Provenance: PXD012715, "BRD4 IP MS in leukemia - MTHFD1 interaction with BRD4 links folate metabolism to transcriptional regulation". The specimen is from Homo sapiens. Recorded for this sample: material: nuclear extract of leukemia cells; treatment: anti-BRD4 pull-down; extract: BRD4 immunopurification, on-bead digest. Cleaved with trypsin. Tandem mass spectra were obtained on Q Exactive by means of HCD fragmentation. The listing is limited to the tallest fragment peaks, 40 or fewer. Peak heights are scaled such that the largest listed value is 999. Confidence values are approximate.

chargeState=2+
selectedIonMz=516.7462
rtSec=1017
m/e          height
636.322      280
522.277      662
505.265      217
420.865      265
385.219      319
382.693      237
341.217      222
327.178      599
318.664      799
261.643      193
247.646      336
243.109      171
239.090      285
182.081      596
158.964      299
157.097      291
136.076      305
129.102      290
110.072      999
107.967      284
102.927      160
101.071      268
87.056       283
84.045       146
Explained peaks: 182.081 [y1 +Y] | 385.219 [b3 +RVE] | 522.277 [b4 +H] | 261.643 [b4++] | 636.322 [b5 +N] | 318.664 [b5++] | 382.693 [b6++ +Q] | 243.109 [int(NQ)] | 84.045 [imm E-H2O] | 87.056 [imm N] | 101.071 [imm Q] | 110.072 [imm H] | 136.076 [imm Y]
ID: RVEHNQSY (98%)
Chemical formula: C43H65N15O15
Theoretical neutral mass: 1031.4785 Da
Precursor mass error: -0.6 ppm
Intensity explained: 62%
Backbone bonds with an ion: 5 of 7
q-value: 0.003
Observed mass: 1031.478 Da
Specificity: one end was not made by the enzyme
Residues the ladder does not order: R1-E3